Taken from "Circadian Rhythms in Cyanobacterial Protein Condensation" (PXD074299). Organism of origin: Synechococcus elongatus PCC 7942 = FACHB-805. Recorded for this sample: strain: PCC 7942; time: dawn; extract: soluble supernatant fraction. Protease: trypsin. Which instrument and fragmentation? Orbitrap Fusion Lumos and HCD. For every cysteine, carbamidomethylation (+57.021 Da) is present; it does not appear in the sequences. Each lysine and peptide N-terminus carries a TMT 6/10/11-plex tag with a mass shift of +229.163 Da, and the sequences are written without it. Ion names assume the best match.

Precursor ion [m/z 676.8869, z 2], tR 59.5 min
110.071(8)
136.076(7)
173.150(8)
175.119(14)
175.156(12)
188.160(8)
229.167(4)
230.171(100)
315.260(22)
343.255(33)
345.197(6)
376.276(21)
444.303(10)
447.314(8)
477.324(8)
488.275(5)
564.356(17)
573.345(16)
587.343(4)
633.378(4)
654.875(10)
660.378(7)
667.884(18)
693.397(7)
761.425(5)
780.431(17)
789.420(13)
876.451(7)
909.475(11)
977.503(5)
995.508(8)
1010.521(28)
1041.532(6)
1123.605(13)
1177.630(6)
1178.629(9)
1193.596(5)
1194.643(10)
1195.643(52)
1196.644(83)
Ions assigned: 230.171: intact tag, 315.260: a1, 343.255: b1, 376.276: y1, 444.303: b2, 477.324: y2, 564.356: y3, 573.345: b3, 660.378: b4, 667.884: precursor-H2O++, 693.397: y4, 761.425: a5, 780.431: y5, 789.420: b5, 876.451: b6, 909.475: y6, 977.503: b7, 1010.521: y7
Proposed sequence: LTESESTK
Confidence: high
Modifications: only the fixed ones | Elemental formula: C52[13C]8H103N11[15N]2O21 | Theoretical neutral mass: 1351.7601 Da | Explained intensity: 54% | Bonds covered: 7 of 7 | Measured neutral mass: 1351.759 Da | Residues whose order the peaks leave open: none